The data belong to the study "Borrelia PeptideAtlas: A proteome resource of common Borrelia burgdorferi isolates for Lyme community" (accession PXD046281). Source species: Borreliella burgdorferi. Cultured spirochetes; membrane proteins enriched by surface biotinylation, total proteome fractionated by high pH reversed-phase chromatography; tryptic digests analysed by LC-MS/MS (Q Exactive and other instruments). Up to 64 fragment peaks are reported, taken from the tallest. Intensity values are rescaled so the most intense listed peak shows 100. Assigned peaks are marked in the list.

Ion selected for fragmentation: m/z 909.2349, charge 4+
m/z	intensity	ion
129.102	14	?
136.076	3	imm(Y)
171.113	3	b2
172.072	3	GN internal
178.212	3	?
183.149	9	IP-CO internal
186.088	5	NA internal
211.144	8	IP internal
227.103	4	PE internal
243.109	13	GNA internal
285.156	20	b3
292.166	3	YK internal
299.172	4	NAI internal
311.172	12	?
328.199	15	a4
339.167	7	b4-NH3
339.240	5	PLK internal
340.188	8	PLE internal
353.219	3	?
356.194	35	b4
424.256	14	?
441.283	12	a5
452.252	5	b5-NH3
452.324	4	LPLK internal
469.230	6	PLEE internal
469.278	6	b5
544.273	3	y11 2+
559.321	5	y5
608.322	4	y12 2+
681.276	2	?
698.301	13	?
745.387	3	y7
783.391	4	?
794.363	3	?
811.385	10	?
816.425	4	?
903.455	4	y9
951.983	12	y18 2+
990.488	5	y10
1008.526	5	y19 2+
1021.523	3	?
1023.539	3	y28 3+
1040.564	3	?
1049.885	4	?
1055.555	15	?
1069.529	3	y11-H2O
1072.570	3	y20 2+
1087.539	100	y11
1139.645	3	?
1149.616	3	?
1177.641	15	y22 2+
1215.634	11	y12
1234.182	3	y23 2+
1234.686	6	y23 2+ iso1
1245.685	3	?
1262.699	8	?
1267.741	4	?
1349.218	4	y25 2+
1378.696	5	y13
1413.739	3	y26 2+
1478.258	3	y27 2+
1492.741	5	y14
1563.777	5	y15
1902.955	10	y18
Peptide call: LGNAIPLEEN[Deamidated]DLPLKLPEIANYKPSGTGESPLSR
Assignment confidence: low, 55%
Other possibilities: LGNAIPLEENDLPLKLPEIANYKPSGTGESPLSR picked at isotope +1 (low, 40%)
Precursor neutral mass: 3632.910 Da